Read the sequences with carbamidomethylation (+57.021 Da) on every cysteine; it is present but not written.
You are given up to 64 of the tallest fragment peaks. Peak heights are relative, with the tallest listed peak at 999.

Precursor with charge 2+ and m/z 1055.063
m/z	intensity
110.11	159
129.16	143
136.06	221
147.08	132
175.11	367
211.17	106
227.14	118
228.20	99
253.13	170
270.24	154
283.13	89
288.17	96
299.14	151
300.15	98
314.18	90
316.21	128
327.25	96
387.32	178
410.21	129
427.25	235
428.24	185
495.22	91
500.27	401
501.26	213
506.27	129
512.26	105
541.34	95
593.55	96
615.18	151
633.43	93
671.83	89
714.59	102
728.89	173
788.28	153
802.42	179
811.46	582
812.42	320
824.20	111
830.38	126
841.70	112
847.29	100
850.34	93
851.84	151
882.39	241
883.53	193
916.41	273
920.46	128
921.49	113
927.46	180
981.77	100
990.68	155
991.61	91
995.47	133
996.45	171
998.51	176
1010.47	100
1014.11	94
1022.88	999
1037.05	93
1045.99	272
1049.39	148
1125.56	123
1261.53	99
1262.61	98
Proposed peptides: {"LRPGAELLAGAHVGNFVEMK": "99%"}
PTMs: none; Chemical formula: C94H153N27O26S; Explained intensity: 16%
Interpreted peaks: imm H = 110.11, y1-18 = 129.16, y1 = 147.08, b2-17 = 253.13, b2 = 270.24, b5 = 495.22, y4 = 506.27, y7 = 824.20, b8 = 850.34, y18^2+ = 920.46, y19^2+ = 998.51, parent-18^2+ = 1045.99

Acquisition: Taxonomy: Salmonella phage SPN3US. For digestion, trypsin was used. Acquisition was done on Orbitrap Fusion Lumos. Fragment masses are of low resolution, good to about 0.5 m/z.